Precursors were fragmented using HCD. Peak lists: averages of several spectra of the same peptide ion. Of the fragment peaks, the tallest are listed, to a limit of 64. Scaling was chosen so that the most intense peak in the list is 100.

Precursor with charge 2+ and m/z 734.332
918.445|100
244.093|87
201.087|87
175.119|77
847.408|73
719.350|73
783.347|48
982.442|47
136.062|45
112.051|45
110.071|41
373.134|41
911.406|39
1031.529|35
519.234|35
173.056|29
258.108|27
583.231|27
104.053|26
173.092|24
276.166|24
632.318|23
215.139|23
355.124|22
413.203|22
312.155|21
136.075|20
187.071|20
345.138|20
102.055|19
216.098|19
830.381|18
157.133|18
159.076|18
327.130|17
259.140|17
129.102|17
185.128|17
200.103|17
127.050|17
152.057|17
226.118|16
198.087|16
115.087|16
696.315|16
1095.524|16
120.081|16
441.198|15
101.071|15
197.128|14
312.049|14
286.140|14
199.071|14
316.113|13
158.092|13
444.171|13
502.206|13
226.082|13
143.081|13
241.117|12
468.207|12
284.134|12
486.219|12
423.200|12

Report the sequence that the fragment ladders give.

The neutral mass of the precursor (m/z 734.332, 2+) is 1466.649 Da.

y series read C-terminus first; origin at water plus a proton (19.018):
y1 175.119: +156.101 = R
y2 276.166: +101.047 = T
y3 423.200: +147.034 = M(+15.99)
y 583.231: +160.031 = possibly C + G
y 696.315: +113.084 = L/I
y 783.347: +87.032 = S
y 911.406: +128.059 = Q
y 982.442: +71.036 = A
y 1095.524: +113.082 = L/I
From the final y ion to the full peptide (MH+): 372.13 = a gap that this step does not resolve

b ladder (N-terminus first), start = proton (1.007):
b2 173.056: +172.049 = possibly D + G
b3 244.093: +71.037 = A
b4 373.134: +129.041 = E
b5 486.219: +113.085 = L/I

These steps get as far as [172.049]AELAQSL[160.031]M[Oxidation]TR, leaving the gaps open. Read L as L or I.

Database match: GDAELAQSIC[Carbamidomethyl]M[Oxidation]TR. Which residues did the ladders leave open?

172.049 Da is GD, whose residues add up to 172.048.
160.031 Da is C[Carbamidomethyl], whose residues add up to 160.031.
The peptide's calculated mass is 1466.649 Da.

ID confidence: confident, 99%
Assigned peaks: 101.07 = immonium Q; 102.06 = immonium E; 104.05 = immonium M; 158.09 = y1-NH3; 173.06 = b2; 175.12 = y1; 216.10 = a3; 226.08 = b3-H2O; 244.09 = b3; 259.14 = y2-NH3; 276.17 = y2; 316.11 = int(DAE); 345.14 = a4; 355.12 = b4-H2O; 373.13 = b4; 423.20 = y3; 468.21 = b5-H2O; 486.22 = b5; 519.23 = y4-CH4SO; 583.23 = y4; 632.32 = y5-CH4SO; 696.32 = y5; 719.35 = y6-CH4SO; 783.35 = y6; 847.41 = y7-CH4SO; 911.41 = y7; 918.45 = y8-CH4SO; 982.44 = y8; 1031.53 = y9-CH4SO; 1095.52 = y9